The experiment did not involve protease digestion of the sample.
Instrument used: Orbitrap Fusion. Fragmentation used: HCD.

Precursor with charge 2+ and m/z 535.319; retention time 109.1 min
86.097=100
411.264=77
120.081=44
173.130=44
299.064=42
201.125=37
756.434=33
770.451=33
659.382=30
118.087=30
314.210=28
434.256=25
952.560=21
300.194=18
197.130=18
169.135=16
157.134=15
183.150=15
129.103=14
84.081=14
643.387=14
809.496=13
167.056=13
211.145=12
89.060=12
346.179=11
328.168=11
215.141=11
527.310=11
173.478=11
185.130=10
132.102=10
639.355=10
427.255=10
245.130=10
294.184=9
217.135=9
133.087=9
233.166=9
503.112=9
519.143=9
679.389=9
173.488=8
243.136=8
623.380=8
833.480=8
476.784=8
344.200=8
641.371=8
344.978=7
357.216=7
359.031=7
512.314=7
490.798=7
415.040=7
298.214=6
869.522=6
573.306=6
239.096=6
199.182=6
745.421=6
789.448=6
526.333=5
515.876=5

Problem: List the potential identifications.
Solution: SILPFTPPVV
Conf.: near certain

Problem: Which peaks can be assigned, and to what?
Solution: 86.097 imm L/I; 118.087 y1; 120.081 imm F; 169.135 PV-CO internal; 173.130 a2; 183.150 LP-CO internal; 197.130 PV internal; 201.125 b2; 211.145 LP internal; 217.135 PF-CO internal; 245.130 PF internal; 294.184 PPV internal; 314.210 b3; 328.168 PFT-H2O internal; 346.179 PFT internal; 411.264 b4; 512.314 y5; 639.355 PFTPPV internal; 641.371 b6-H2O; 659.382 b6; 756.434 b7; 869.522 y8; 952.560 b9